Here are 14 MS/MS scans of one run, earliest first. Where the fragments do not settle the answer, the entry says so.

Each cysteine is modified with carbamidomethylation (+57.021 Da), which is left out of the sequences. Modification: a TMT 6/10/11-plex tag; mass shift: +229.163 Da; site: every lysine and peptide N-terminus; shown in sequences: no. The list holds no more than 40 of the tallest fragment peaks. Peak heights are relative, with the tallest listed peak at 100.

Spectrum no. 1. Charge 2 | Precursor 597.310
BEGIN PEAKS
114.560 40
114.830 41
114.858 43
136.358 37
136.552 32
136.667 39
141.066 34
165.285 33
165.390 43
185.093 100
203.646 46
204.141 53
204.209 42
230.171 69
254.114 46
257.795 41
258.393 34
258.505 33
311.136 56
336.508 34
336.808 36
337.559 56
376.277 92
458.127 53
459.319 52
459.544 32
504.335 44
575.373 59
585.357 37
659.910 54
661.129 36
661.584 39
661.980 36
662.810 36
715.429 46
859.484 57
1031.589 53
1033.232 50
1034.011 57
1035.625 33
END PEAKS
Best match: no reliable match

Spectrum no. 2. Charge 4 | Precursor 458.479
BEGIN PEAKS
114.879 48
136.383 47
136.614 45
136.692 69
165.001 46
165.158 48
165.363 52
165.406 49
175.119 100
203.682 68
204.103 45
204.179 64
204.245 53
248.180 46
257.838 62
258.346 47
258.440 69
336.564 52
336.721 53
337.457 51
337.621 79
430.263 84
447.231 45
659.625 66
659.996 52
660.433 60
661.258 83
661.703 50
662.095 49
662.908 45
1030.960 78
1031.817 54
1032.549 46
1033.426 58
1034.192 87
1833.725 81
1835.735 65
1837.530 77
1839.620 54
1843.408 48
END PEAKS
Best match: no peptide assigned

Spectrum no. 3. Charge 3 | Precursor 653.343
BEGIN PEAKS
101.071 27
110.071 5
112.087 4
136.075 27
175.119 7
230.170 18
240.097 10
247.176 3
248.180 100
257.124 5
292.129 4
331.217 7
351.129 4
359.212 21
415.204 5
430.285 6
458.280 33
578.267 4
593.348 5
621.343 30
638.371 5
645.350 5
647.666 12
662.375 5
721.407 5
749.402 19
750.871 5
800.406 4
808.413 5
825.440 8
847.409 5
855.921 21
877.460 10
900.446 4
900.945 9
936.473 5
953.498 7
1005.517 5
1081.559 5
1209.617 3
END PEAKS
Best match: none found

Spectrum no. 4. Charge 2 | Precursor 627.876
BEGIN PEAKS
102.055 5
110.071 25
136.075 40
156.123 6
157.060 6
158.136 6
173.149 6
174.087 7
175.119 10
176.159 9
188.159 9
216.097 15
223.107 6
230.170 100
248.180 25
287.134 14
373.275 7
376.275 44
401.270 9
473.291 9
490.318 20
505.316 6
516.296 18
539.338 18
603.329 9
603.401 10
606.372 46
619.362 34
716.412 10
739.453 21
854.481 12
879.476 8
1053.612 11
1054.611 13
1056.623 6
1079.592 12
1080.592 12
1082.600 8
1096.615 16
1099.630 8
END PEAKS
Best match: ASQSIYK [0.50]
Identified fragments: imm. Y 136.08; cleaved tag 230.17; y1 376.28; b3 516.30; y2 539.34; b4 603.33; parent-NH3^2+ 619.36; b5 716.41; y4 739.45; b6 879.48

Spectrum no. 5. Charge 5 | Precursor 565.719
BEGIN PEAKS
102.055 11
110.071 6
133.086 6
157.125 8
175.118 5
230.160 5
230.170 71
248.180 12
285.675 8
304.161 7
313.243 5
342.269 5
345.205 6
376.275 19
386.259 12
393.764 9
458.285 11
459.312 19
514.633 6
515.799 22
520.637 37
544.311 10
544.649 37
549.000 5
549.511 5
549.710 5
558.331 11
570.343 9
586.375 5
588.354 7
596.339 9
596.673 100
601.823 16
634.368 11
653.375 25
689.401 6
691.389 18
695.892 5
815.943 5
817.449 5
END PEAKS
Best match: KGAAEDGDKLDIGNTEM(+15.99)K [0.75]
Identified fragments: imm. E 102.06; cleaved tag 230.17; y1 376.28; b4^2+ 393.76; b5^2+ 458.29; y2-CH4SO 459.31; b6^2+ 515.80; b9^3+ 520.64; b7^2+ 544.31; b10^3+ 558.33; internal-DKL 586.38; y3-CH4SO 588.35; b11^3+ 596.67; b8^2+ 601.82; b12^3+ 634.37; b13^3+ 653.38; y4-CH4SO 689.40; b14^3+ 691.39

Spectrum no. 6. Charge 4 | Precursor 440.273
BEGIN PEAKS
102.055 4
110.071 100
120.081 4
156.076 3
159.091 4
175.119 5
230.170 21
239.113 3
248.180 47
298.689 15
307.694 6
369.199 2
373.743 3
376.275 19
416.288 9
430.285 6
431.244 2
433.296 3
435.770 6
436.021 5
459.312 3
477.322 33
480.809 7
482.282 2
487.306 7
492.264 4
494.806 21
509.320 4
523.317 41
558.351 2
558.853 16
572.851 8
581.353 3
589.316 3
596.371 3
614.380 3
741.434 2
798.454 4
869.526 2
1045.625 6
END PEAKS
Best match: unidentified

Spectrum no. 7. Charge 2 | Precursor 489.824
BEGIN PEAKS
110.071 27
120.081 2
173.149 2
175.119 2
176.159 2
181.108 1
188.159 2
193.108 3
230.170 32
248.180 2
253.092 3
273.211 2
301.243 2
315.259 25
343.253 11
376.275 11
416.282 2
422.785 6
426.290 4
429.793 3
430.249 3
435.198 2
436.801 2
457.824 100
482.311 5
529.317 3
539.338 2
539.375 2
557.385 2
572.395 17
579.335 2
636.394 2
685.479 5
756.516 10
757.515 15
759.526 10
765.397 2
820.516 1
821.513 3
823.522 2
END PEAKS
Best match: unidentified

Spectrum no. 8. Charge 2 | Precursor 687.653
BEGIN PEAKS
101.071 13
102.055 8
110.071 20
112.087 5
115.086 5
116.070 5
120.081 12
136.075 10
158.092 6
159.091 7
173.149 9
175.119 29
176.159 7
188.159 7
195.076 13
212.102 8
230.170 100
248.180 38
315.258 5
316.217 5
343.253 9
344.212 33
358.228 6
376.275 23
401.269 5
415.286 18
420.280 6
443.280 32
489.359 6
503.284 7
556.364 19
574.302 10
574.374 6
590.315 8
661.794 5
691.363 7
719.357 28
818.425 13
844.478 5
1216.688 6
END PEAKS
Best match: unassigned

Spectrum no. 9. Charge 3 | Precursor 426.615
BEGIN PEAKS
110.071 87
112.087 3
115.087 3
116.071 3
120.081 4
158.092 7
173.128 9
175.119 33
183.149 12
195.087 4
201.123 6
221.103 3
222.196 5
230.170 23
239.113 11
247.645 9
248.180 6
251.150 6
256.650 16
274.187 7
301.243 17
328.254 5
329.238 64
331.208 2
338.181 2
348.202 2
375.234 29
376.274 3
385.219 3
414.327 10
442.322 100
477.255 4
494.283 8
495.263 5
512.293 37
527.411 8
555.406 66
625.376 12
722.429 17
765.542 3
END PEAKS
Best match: unknown

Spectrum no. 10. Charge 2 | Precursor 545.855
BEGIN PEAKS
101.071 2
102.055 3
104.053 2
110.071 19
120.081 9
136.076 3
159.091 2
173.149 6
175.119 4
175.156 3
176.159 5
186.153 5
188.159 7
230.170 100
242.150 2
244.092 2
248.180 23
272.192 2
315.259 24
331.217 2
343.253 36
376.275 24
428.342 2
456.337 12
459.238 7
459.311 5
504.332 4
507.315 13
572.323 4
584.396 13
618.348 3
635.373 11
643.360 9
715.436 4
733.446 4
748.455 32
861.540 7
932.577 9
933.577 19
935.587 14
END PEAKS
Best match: not identified

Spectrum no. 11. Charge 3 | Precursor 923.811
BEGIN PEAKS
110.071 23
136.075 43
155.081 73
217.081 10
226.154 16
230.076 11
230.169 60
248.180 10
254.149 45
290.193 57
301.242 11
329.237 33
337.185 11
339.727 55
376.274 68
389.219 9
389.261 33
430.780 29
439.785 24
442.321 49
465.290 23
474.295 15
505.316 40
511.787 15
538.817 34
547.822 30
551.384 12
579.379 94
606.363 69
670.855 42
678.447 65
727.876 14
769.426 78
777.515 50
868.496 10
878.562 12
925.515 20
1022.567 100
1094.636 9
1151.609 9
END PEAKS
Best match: unidentified

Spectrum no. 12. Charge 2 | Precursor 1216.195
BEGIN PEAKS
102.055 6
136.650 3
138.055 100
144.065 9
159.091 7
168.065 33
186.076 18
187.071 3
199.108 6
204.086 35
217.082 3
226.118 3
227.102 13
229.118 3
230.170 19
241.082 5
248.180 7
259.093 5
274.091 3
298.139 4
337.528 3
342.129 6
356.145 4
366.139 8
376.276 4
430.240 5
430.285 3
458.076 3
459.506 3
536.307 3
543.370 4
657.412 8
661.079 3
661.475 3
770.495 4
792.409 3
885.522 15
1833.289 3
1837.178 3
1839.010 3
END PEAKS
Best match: no peptide assigned

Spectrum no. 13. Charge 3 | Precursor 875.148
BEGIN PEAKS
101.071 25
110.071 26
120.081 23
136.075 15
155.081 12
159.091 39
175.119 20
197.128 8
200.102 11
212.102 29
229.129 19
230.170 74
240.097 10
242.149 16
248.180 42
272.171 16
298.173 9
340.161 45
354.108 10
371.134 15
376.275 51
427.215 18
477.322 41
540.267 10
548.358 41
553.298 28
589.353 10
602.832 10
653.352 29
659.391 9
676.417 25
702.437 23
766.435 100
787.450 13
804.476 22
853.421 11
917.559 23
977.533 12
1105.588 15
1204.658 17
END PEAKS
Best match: no peptide assigned

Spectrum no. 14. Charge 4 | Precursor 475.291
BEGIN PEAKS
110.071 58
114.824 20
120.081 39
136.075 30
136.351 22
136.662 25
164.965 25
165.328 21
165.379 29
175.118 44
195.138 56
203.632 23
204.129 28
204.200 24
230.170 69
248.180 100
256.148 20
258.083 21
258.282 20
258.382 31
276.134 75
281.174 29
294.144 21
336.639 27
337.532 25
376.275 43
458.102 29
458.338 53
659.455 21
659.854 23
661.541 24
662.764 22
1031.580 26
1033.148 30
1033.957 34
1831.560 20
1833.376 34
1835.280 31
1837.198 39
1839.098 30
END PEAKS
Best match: not identified

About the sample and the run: Source organism: Mus musculus. Lysis in urea, Lys-C/trypsin digestion, TMT10plex labelling, pooled, basic pH reverse-phase fractionation into 18 fractions, nanoLC-MS/MS on Q Exactive Plus, data-dependent acquisition. Sample conditions: material: primary lung fibroblasts; tmt channels: control, hypoosmotic, hyperosmotic, low temperature, high temperature (duplicates) mixed in one run. Proteins were cut into peptides with trypsin. Fragmentation mode: HCD.